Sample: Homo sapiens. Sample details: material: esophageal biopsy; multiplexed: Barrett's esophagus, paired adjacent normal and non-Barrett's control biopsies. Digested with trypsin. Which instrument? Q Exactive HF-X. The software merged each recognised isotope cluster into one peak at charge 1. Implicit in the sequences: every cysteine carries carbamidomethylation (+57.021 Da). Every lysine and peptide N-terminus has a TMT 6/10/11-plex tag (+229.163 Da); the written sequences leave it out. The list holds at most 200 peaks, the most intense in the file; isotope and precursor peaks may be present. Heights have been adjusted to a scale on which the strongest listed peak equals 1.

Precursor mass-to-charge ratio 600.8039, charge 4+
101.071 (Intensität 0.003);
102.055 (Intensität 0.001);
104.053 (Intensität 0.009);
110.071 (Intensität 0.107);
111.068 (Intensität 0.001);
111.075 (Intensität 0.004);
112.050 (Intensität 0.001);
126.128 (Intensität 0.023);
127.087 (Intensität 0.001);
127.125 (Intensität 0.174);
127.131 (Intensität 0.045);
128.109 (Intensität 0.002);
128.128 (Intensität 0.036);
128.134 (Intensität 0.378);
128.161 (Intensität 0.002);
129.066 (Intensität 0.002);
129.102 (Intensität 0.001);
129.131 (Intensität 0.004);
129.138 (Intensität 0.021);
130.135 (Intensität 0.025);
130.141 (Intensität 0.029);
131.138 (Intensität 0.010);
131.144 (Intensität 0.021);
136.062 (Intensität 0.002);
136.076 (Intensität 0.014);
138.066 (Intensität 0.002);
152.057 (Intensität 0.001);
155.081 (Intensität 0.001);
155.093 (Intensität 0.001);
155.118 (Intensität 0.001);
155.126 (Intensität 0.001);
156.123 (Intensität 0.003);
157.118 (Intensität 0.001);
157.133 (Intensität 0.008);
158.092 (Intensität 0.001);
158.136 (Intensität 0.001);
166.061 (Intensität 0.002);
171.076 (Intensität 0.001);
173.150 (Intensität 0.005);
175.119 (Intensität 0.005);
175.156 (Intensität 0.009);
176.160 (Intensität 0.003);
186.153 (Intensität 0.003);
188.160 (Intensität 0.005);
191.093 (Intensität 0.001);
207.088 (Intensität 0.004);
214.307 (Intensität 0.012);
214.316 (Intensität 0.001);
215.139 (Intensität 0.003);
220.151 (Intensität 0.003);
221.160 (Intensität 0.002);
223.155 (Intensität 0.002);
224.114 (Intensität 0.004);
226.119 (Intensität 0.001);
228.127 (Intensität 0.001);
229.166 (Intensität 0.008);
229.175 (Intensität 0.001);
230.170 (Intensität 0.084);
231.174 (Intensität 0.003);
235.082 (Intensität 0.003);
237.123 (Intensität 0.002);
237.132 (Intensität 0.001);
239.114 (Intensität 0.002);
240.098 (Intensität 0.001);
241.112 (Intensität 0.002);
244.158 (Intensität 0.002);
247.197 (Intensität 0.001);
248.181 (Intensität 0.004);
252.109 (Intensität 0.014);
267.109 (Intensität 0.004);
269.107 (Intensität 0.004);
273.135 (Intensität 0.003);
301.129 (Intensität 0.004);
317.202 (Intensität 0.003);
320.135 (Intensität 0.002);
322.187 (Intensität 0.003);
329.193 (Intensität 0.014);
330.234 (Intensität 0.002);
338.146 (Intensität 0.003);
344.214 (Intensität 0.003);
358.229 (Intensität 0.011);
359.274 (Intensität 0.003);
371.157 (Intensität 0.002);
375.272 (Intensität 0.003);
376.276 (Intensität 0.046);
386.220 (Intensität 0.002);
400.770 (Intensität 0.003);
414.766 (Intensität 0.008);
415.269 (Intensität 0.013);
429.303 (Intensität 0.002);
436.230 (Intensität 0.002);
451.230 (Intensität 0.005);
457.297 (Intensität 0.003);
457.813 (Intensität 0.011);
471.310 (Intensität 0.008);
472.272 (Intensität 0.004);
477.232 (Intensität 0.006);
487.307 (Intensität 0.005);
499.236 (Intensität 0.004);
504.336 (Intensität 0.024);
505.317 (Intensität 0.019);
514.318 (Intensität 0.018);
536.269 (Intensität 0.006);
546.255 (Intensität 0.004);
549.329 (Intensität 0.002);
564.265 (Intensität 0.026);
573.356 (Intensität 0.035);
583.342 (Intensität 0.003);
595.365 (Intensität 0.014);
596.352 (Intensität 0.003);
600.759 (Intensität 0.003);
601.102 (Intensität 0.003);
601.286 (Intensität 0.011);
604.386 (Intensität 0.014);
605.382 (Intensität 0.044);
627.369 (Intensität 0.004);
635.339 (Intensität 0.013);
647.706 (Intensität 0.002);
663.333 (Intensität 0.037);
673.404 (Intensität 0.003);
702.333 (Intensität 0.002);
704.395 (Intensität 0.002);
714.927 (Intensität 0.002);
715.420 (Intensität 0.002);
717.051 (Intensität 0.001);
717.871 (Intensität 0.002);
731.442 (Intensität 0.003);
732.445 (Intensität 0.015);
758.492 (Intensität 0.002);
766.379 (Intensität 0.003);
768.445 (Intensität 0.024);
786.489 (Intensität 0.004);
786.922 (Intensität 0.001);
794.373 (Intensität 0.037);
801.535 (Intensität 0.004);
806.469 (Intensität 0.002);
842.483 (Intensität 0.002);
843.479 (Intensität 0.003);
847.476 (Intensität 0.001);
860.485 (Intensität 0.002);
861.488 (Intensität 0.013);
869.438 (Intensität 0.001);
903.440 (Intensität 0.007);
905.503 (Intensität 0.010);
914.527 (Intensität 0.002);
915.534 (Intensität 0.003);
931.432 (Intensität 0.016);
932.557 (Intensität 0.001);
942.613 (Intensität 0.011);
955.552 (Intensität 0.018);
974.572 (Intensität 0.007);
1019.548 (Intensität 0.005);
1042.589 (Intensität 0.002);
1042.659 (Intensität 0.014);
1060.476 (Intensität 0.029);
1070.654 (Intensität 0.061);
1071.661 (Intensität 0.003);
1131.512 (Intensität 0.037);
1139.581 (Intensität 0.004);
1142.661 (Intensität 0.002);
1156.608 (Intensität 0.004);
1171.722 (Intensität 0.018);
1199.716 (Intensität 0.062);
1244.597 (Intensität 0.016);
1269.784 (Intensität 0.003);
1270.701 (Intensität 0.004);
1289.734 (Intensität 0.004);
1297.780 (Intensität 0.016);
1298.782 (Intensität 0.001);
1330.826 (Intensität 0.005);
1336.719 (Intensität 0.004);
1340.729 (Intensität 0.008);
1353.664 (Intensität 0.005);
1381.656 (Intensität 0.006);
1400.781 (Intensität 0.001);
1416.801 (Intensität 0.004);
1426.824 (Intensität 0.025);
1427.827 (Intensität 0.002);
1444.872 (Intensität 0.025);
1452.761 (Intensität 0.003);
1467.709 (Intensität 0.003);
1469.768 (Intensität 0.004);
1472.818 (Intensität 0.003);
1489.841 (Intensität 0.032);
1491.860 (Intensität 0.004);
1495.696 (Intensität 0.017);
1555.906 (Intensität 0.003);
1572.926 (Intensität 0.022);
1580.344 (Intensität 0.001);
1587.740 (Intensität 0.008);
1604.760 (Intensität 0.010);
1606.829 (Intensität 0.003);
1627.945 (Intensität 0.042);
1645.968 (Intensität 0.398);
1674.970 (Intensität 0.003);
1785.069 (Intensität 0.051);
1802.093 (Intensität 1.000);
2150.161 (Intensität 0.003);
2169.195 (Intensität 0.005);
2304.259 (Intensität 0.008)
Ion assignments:
376.276,y1
504.336,y2
605.382,y3
768.445,y4
905.503,y5
1019.548,y6
1156.608,y7
1340.729,y9
1469.768,y10
1606.829,y11
869.438,y12²⁺
317.202,b1
477.232,b2
564.265,b3
663.333,b4
794.373,b5
931.432,b6
1060.476,b7
1131.512,b8
1244.597,b9
1381.656,b10
1495.696,b11
499.236,b11³⁺
487.307,y2-NH3
244.158,y2-NH3²⁺
1139.581,y7-NH3
546.255,b3-H2O
536.269,a3
635.339,a4
766.379,a5
903.440,a6
1353.664,a10
1467.709,a11
101.071,immonium Q
102.055,immonium E
104.053,immonium M
110.071,immonium H
136.076,immonium Y
230.170,whole tag
126.128,reporter
127.125,reporter
127.131,reporter
128.128,reporter
128.134,reporter
129.131,reporter
129.138,reporter
130.135,reporter
130.141,reporter
131.138,reporter
131.144,reporter
111.075,immonium H isotope
231.174,whole tag isotope
Putative IDs:
1. SCSVMHEALHNHYTQK 99%
Mods: only the fixed ones
Chemical formula: C97[13C]8H164N28[15N]2O30S2
Theoretical neutral mass: 2399.1880 Da
Precursor mass error: -0.6 ppm
Measured neutral mass: 2399.186 Da
Cleavage: one end was not made by the enzyme
Residues whose order the peaks leave open: none